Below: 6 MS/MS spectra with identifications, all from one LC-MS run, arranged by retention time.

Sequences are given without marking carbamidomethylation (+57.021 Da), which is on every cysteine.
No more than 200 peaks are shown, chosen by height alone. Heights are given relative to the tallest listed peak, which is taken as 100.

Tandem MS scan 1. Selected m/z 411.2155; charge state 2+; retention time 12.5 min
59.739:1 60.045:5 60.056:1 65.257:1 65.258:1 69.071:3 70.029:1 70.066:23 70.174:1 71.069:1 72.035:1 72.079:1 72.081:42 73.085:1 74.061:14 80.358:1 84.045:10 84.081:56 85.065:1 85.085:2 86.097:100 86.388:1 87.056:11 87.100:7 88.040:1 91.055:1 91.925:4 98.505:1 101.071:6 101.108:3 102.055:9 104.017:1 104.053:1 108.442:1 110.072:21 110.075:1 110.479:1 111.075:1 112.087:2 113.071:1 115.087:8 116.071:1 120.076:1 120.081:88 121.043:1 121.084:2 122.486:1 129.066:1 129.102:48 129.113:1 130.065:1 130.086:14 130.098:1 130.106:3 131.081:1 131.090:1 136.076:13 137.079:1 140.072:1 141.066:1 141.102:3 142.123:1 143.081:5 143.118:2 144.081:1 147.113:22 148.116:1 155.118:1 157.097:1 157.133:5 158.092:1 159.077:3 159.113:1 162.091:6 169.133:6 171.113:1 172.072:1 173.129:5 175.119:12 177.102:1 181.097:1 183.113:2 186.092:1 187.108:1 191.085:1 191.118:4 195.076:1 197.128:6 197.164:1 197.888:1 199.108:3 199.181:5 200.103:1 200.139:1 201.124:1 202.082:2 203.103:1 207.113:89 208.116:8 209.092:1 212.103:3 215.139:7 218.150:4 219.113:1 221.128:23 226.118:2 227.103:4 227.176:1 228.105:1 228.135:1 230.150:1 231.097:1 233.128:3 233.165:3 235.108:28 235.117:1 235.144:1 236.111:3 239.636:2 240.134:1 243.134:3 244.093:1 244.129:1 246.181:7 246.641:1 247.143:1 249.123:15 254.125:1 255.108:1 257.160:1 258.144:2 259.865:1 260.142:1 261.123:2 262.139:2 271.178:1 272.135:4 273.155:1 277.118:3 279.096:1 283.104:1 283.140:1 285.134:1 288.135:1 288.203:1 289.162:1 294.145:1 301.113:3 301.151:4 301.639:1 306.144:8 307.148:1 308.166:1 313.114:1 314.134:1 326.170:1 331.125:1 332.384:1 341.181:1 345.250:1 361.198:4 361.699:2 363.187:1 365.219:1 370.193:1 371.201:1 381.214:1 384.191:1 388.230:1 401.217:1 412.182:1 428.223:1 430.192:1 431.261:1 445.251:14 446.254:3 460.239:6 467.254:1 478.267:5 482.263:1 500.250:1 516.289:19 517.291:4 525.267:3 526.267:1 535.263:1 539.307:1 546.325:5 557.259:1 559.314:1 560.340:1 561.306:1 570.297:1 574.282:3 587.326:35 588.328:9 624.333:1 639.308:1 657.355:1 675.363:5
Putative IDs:
1. SFAAGVNR	probable
Mass error: -3.3 ppm | Matched intensity: 38% | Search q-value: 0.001 | Protein match: Metal dependent phosphohydrolase (TEPIRE1_0773, F4LWJ8)
Peaks accounted for: 60.045 a1; 72.081 immonium V; 73.085 immonium V iso1; 87.056 immonium N; 112.087 immonium R-NH3; 120.081 immonium F; 121.084 immonium F iso1; 129.113 immonium R; 158.092 y1-NH3; 175.119 y1; 200.103 internal AAG; 207.113 a2; 208.116 a2 iso1; 228.135 internal AGV; 235.108 b2; 236.111 b2 iso1; 272.135 y2-NH3; 288.135 b3-H2O; 289.162 y2; 306.144 b3; 307.148 b3 iso1; 371.201 y3-NH3; 388.230 y3; 428.223 y4-NH3; 445.251 y4; 446.254 y4 iso1; 516.289 y5; 517.291 y5 iso1; 570.297 y6-NH3; 587.326 y6; 588.328 y6 iso1

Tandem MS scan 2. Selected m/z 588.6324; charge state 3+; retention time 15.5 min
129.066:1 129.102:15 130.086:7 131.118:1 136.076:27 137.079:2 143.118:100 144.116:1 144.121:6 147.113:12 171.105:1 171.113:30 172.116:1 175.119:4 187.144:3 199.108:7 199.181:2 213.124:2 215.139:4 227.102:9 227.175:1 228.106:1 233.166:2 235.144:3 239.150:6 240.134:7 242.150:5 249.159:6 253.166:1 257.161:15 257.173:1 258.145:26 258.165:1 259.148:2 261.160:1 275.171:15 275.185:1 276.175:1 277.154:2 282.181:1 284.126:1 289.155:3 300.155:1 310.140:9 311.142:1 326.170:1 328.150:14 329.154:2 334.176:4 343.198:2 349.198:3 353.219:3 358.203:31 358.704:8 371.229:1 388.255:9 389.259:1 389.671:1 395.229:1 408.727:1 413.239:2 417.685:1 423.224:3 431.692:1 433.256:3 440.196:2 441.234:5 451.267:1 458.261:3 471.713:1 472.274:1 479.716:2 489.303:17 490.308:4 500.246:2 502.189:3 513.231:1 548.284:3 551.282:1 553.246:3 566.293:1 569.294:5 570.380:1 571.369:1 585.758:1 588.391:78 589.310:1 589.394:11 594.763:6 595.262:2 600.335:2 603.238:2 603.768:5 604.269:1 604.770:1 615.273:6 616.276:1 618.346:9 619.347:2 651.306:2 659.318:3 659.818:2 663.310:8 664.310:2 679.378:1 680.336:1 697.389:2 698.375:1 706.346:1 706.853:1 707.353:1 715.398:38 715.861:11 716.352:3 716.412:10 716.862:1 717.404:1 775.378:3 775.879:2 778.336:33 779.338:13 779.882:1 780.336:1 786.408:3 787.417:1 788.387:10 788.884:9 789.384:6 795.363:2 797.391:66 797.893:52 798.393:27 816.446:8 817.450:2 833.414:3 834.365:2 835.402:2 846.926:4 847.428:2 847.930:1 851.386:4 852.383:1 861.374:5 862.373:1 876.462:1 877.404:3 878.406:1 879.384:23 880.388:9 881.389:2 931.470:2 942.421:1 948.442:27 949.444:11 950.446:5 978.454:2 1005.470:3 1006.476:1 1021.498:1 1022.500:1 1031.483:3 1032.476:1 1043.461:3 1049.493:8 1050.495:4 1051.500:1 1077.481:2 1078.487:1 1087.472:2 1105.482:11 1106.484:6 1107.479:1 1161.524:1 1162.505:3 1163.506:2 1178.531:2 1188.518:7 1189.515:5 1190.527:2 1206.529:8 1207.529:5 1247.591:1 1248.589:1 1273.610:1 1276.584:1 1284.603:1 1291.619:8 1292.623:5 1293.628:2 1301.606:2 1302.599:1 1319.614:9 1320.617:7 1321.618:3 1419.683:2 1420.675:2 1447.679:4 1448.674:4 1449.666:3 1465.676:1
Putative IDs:
1. AVYIRDDDTPETLQK	secure
Mass error: +0.9 ppm | Matched intensity: 62% | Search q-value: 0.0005 | Protein match: Phosphoribosylglycinamide formyltransferase (purN, A3DEV0)
Peaks accounted for: 129.102 y1-H2O; 130.086 y1-NH3; 136.076 immonium Y; 137.079 immonium Y iso1; 143.118 a2; 144.121 a2 iso1; 147.113 y1; 171.113 b2; 172.116 b2 iso1; 187.144 internal TL-CO; 199.108 internal TP; 215.139 internal TL; 227.102 internal PE; 228.106 internal PE iso1; 242.150 internal LQ; 249.159 internal YI-CO; 257.161 y2-H2O; 258.145 y2-NH3; 258.165 y2-H2O iso1; 259.148 y2-NH3 iso1; 275.171 y2; 276.175 y2 iso1; 277.154 internal YI; 310.140 internal TPE-H2O; 311.142 internal TPE-H2O iso1; 328.150 internal TPE; 329.154 internal TPE iso1; 334.176 b3; 343.198 internal TLQ; 349.198 y6-H2O++; 358.203 y6++; 358.704 y6++ iso1; 371.229 y3-NH3; 388.255 y3; 389.259 y3 iso1; 408.727 y7++; 433.256 internal YIR; 441.234 internal PETL; 472.274 y4-NH3; 489.303 y4; 490.308 y4 iso1; 500.246 internal IRDD; 502.189 internal RDDD; 548.284 internal YIRD; 569.294 internal PETLQ; 600.335 y5-H2O; 618.346 y5; 619.347 y5 iso1; 659.318 y11++; 659.818 y11++ iso1; 697.389 y6-H2O; 698.375 y6-NH3; 706.853 y12-H2O++; 707.353 y12-NH3++; 715.398 y6; 715.861 y12++; 788.387 y13-H2O++; 788.884 y13-H2O++ iso1; 789.384 y13-H2O++ iso2; 797.391 y13++; 797.893 y13++ iso1; 798.393 y13++ iso2; 816.446 y7; 817.450 y7 iso1; 833.414 b7; 846.926 y14++; 847.428 y14++ iso1; 847.930 y14++ iso2; 931.470 y8; 948.442 b8; 949.444 b8 iso1; 950.446 b8 iso2; 1021.498 a9; 1022.500 a9 iso1; 1031.483 b9-H2O; 1049.493 b9; 1050.495 b9 iso1; 1051.500 b9 iso2; 1161.524 y10

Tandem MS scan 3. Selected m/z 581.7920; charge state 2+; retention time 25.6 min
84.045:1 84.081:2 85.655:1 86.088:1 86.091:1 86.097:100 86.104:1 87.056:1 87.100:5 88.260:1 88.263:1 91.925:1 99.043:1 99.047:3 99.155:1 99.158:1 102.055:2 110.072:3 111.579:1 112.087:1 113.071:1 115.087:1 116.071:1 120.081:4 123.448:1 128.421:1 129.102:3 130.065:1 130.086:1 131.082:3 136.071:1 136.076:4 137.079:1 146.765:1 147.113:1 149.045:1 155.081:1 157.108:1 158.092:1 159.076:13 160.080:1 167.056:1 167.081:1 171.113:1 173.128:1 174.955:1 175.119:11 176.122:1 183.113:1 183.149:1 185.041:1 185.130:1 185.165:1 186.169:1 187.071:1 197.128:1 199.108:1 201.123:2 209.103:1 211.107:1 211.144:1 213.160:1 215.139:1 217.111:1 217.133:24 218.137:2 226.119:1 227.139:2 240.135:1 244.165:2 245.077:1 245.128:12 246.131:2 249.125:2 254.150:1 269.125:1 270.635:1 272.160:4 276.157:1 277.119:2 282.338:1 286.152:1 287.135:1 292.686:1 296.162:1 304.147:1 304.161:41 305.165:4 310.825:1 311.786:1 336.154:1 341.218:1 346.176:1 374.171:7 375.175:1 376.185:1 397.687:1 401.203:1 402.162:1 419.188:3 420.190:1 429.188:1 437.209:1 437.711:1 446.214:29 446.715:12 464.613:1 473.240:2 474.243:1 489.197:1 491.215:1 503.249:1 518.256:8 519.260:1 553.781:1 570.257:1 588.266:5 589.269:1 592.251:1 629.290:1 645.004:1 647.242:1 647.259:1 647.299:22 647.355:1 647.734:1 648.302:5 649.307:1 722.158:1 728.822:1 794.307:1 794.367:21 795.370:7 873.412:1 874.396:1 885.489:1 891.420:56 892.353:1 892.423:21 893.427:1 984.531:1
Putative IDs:
1. TGIPFEVDER	secure
Mass error: +2.4 ppm | Matched intensity: 90% | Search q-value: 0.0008 | Protein match: phosphoglycerate mutase (2,3-diphosphoglycerate-dependent) (COPRO5265_1323, B5YA27)
Peaks accounted for: 84.045 immonium E-H2O; 86.097 immonium L/I; 87.100 immonium L/I iso1; 102.055 immonium E; 112.087 immonium R-NH3; 120.081 immonium F; 131.082 a2; 157.108 y1-H2O; 158.092 y1-NH3; 159.076 b2; 160.080 b2 iso1; 171.113 internal GI; 175.119 y1; 176.122 y1 iso1; 183.149 internal IP-CO; 211.144 internal IP; 217.133 internal PF-CO; 218.137 internal PF-CO iso1; 244.165 a3; 245.077 internal DE; 245.128 internal PF; 246.131 internal PF iso1; 249.125 internal FE-CO; 254.150 b3-H2O; 272.160 b3; 277.119 internal FE; 286.152 y2-H2O; 287.135 y2-NH3; 304.161 y2; 305.165 y2 iso1; 374.171 internal PFE; 375.175 internal PFE iso1; 376.185 internal FEV; 397.687 y6++; 402.162 y3-NH3; 419.188 y3; 420.190 y3 iso1; 437.209 y7-H2O++; 437.711 y7-H2O++ iso1; 446.214 y7++; 446.715 y7++ iso1; 473.240 internal PFEV; 474.243 internal PFEV iso1; 491.215 internal FEVD; 518.256 y4; 519.260 y4 iso1; 588.266 internal PFEVD; 589.269 internal PFEVD iso1; 629.290 y5-H2O; 647.299 y5; 648.302 y5 iso1; 649.307 y5 iso2; 794.367 y6; 795.370 y6 iso1; 873.412 y7-H2O; 874.396 y7-NH3; 891.420 y7; 892.423 y7 iso1; 893.427 y7 iso2

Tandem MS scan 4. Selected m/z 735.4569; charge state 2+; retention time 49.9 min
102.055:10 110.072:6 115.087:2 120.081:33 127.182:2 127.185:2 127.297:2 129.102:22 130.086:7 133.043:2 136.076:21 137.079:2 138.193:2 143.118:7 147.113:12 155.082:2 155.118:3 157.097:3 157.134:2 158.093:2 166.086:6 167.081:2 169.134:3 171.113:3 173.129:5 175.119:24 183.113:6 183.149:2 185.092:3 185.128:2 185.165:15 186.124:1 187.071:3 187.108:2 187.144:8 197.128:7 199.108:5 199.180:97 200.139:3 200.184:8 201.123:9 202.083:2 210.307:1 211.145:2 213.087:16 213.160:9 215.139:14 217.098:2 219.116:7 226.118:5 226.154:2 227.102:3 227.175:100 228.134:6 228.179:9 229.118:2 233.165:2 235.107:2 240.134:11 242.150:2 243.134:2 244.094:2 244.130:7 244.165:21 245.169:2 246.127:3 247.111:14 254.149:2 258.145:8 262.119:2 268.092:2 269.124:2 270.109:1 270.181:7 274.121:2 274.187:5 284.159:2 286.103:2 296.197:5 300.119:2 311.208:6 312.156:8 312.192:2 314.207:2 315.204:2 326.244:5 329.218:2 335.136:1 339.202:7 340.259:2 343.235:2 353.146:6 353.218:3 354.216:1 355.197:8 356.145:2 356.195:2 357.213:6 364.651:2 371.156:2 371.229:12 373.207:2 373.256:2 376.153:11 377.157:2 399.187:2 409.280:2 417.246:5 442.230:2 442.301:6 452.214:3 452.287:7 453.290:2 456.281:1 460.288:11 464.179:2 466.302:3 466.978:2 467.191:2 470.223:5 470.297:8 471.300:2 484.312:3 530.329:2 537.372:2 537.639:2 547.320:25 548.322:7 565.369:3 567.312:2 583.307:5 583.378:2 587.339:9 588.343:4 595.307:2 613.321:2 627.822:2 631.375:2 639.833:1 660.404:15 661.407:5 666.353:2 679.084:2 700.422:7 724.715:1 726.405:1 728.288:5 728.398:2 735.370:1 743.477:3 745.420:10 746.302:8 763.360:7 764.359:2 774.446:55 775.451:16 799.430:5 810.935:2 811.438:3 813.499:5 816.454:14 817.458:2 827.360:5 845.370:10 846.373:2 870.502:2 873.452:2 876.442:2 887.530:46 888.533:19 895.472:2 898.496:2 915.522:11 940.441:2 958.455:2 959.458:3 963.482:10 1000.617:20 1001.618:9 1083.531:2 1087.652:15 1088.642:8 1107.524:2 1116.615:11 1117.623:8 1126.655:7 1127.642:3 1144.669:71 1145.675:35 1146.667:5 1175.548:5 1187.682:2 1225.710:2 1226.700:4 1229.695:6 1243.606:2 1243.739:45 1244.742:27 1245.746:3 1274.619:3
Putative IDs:
1. ILVGSLLNLSSVVR	secure
Mass error: +1.0 ppm | Matched intensity: 59% | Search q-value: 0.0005 | Protein match: Probable 2-phosphosulfolactate phosphatase (COPRO5265_1243, B5Y9V2)
Peaks accounted for: 129.102 internal VG-CO; 157.097 internal VG; 158.093 y1-NH3; 173.129 internal SL-CO; 175.119 y1; 183.113 internal SL-H2O; 185.165 internal LV-CO; 187.108 internal SV; 199.180 a2; 200.139 internal LN-CO; 200.184 a2 iso1; 201.123 internal SL; 213.160 internal LV; 226.118 internal VGS-H2O; 227.175 b2; 228.134 internal LN; 228.179 b2 iso1; 240.134 internal GSL-H2O; 244.130 internal VGS; 258.145 internal GSL; 270.181 internal LVG; 274.187 y2; 296.197 internal SLL-H2O; 314.207 internal SLL; 326.244 b3; 357.213 internal LVGS; 371.229 internal GSLL; 373.207 internal SSVV; 373.256 y3; 442.301 a5; 452.287 b5-H2O; 453.290 b5-H2O iso1; 460.288 y4; 470.297 b5; 471.300 b5 iso1; 547.320 y5; 548.322 y5 iso1; 565.369 b6-H2O; 583.378 b6; 660.404 y6; 661.407 y6 iso1; 774.446 y7; 775.451 y7 iso1; 870.502 y8-NH3; 887.530 y8; 888.533 y8 iso1; 1000.617 y9; 1001.618 y9 iso1; 1087.652 y10; 1126.655 y11-H2O; 1127.642 y11-NH3; 1144.669 y11; 1145.675 y11 iso1; 1226.700 y12-NH3; 1243.739 y12; 1244.742 y12 iso1; 1245.746 y12 iso2

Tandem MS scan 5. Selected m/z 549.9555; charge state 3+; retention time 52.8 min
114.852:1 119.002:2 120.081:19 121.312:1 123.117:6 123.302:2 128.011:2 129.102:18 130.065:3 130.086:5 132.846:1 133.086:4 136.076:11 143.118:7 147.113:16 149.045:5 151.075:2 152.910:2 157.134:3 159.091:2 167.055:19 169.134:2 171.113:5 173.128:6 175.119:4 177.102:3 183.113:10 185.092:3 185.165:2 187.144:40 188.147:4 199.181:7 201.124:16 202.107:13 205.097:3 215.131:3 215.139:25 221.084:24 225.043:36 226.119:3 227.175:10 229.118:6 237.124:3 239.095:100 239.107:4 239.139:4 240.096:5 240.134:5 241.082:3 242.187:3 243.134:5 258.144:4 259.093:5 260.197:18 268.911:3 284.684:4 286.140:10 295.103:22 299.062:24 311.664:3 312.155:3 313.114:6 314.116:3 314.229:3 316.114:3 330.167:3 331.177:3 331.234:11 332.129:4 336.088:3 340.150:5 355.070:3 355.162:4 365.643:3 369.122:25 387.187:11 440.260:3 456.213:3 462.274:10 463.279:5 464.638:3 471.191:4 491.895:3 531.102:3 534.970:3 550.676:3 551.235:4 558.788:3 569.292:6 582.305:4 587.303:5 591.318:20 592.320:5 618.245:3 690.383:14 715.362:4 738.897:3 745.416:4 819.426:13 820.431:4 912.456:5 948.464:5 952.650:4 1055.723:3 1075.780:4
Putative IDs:
1. TLGDISLEEVEMALK	secure
Mass error: +0.6 ppm | Matched intensity: 32% | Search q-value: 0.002 | Protein match: Pyruvate:ferredoxin oxidoreductase and related 2-oxoacid:ferredoxin oxidoreductases, gamma subunit (porG, B5Y9E1)
Peaks accounted for: 129.102 y1-H2O; 130.086 y1-NH3; 147.113 y1; 187.144 a2; 188.147 a2 iso1; 215.139 b2; 242.187 y2-H2O; 260.197 y2; 286.140 internal LGD; 312.155 internal SLE-H2O; 314.116 internal EMA-H2O; 330.167 internal SLE; 331.234 y3; 332.129 internal EMA; 387.187 b4; 462.274 y4; 463.279 y4 iso1; 569.292 b6-H2O; 587.303 b6; 591.318 y5; 592.320 y5 iso1; 690.383 y6; 819.426 y7; 820.431 y7 iso1; 948.464 y8

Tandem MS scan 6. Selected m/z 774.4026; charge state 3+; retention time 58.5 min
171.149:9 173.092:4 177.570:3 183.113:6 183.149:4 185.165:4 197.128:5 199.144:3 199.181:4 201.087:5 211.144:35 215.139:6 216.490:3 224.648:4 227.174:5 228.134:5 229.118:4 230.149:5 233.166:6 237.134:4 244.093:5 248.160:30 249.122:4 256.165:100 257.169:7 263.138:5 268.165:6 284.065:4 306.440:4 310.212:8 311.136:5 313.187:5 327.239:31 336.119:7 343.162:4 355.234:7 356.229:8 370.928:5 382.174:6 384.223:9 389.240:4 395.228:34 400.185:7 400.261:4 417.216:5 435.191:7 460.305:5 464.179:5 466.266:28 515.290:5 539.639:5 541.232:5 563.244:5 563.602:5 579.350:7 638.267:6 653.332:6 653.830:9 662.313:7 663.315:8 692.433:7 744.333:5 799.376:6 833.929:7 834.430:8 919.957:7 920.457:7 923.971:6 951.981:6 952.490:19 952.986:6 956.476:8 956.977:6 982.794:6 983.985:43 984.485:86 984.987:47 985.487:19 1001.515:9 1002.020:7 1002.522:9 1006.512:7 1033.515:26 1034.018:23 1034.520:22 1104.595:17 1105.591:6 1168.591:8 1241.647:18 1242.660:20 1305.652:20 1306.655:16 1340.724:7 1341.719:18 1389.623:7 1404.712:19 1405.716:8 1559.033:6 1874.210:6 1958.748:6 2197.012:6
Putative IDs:
1. VGVVGAGDYVVHEAM[+15.9949]ELLAFTK	secure
Mass error: +3.7 ppm | Matched intensity: 67% | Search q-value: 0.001 | Protein match: FAD-dependent pyridine nucleotide-disulfide oxidoreductase (Cthe_1945, A3DGT4)
Peaks accounted for: 228.134 internal VGA; 230.149 y2-H2O; 244.093 internal AGD; 248.160 y2; 256.165 b3; 257.169 b3 iso1; 313.187 internal GVVG; 327.239 a4; 336.119 internal GDY; 355.234 b4; 395.228 y3; 435.191 internal GDYV; 466.266 y4; 579.350 y5; 653.332 y11++; 653.830 y11++ iso1; 692.433 y6; 833.929 y14++; 834.430 y14++ iso1; 919.957 y16++; 920.457 y16++ iso1; 951.981 y18-CH4SO++; 983.985 y18++; 984.485 y18++ iso1; 984.987 y18++ iso2; 985.487 y18++ iso3; 1001.515 y19-CH4SO++; 1002.020 y19-CH4SO++ iso1; 1002.522 y19-CH4SO++ iso2; 1033.515 y19++; 1034.018 y19++ iso1; 1034.520 y19++ iso2; 1104.595 y10-CH4SO; 1105.591 y10-CH4SO iso1; 1168.591 y10; 1241.647 y11-CH4SO; 1242.660 y11-CH4SO iso1; 1305.652 y11; 1306.655 y11 iso1; 1340.724 y12-CH4SO; 1404.712 y12; 1405.716 y12 iso1

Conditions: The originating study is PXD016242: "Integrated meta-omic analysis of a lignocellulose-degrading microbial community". A cellulose-degrading, methane-producing microbial consortium (SEM1b) enriched from a biogas reactor was grown on spruce cellulose and sampled over its life cycle at eight time points in triplicate flasks. Metaproteomics, with metatranscriptomics and metabolomics, was used to estimate absolute protein and RNA levels and protein-to-RNA ratios per population over time. Sample details: organism: SEM1b microbial consortium (Ruminiclostridium thermocellum, Coprothermobacter proteolyticus, Methanothermobacter thermautotrophicus and others); material: cells from culture; medium: spruce cellulose medium; time: 13 h. Cleavage enzyme: trypsin. The peptide ions were fragmented by HCD; the mass spectrometer was Q Exactive.